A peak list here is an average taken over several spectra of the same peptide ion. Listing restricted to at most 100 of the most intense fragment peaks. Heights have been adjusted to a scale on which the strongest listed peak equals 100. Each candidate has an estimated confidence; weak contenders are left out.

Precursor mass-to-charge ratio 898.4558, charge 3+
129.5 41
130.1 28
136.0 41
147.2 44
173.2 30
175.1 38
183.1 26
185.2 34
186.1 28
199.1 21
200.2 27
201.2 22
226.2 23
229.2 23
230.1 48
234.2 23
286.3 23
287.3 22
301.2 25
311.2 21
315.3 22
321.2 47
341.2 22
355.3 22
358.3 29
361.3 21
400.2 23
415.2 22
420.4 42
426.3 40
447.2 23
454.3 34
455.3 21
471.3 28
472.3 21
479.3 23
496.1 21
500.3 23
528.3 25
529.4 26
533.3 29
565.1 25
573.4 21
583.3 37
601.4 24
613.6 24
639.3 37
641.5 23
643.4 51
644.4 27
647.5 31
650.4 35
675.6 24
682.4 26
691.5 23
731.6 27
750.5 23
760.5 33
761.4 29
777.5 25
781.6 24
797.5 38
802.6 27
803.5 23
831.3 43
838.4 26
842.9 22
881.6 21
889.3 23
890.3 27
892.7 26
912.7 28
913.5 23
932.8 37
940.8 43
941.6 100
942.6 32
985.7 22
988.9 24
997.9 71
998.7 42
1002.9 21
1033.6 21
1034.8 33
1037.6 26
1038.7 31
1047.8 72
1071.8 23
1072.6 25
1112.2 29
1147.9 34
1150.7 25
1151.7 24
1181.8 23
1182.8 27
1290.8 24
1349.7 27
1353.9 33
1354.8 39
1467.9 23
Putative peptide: LGDNAEVLGYGHLGDGN[Deamidated]LHLNIVSSK [very likely]; LGDNAEVLGYGHLGDGNLHLN[Deamidated]IVSSK [long shot]
The peaks do not settle the modification site.
Matched intensity: 30%; Bonds covered: 18 of 25
Labelled peaks (first sequence): {"130.1": "y_1-NH3", "136.0": "imm. Y", "147.2": "y_1", "234.2": "y_2", "286.3": "b_3", "321.2": "y_3", "400.2": "b_4", "420.4": "y_4", "471.3": "b_5", "533.3": "y_5", "647.5": "y_6", "682.4": "b_7-NH3", "760.5": "y_7", "831.3": "y_16++", "892.7": "precursor-H2O+++", "941.6": "y_18++", "997.9": "y_19++", "1047.8": "y_20++", "1112.2": "y_21++", "1147.9": "y_22++", "1182.8": "y_11", "1290.8": "y_25++", "1354.8": "y_13", "1467.9": "y_14"}

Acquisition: Organism of origin: Zea mays. Fragmentation: HCD. The fragment scans are low resolution (about ±0.5 m/z).